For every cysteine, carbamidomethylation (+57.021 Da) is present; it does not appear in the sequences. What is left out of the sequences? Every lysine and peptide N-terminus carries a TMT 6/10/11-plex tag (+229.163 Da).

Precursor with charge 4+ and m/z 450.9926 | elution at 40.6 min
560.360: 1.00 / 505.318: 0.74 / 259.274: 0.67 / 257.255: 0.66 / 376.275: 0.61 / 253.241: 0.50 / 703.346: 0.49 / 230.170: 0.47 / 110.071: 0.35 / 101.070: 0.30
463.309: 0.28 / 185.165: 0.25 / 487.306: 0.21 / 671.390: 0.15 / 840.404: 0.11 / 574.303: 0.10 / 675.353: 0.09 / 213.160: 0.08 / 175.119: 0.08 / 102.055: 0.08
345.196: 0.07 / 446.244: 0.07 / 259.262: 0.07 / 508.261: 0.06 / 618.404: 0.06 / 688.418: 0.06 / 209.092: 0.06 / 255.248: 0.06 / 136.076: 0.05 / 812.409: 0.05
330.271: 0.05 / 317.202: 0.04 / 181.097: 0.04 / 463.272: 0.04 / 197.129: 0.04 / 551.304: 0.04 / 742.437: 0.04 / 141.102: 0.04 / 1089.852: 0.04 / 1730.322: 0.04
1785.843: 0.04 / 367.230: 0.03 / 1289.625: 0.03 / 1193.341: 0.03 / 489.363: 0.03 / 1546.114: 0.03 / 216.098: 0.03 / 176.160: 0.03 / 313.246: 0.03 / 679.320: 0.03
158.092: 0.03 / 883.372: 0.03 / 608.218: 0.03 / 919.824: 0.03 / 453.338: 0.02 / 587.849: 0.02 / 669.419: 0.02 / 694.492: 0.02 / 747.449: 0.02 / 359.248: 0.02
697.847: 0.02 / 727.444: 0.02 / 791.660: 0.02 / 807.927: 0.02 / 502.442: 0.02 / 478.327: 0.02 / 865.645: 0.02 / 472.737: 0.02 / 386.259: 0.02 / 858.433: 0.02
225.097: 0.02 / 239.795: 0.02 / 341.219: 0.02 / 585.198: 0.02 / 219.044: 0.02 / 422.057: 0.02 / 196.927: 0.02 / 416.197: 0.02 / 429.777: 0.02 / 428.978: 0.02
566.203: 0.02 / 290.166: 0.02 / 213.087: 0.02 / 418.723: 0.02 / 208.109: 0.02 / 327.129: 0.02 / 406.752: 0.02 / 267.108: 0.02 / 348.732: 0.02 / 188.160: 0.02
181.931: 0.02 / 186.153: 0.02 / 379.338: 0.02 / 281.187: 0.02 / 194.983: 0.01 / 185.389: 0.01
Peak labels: 505.32 is y2; 376.28 is y1; 703.35 is b4; 230.17 is tag ion; 110.07 is Imm-H; 101.07 is Imm-Q; 487.31 is y2-H2O; 840.40 is b5; 574.30 is b3; 675.35 is a4; 102.06 is Imm-E; 446.24 is b2; 618.40 is y3; 812.41 is a5; 317.20 is b1; 359.25 is y1-NH3
Possible peptides:
* SEQEHSQQIEK (confidence 0.99)
Mods: only the fixed ones; Elemental formula: C70[13C]8H127N19[15N]2O27; Theoretical neutral mass: 1799.9419 Da; Precursor mass error: -0.4 ppm; Explained intensity: 40%; Cleavages seen: 8 of 10; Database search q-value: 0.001; Order taken from the database: S6-Q8

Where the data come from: Sample species: Mytilus galloprovincialis. Sample conditions: run type: fraction series; material: gills; mixed conditions: control, solvent control (acetone) and TDCPP 10 µg/L at 7 and 28 days; extract: high pH reversed-phase peptide fraction; fraction: fraction 4. Proteolysis: trypsin. MS instrument: LTQ Orbitrap Elite.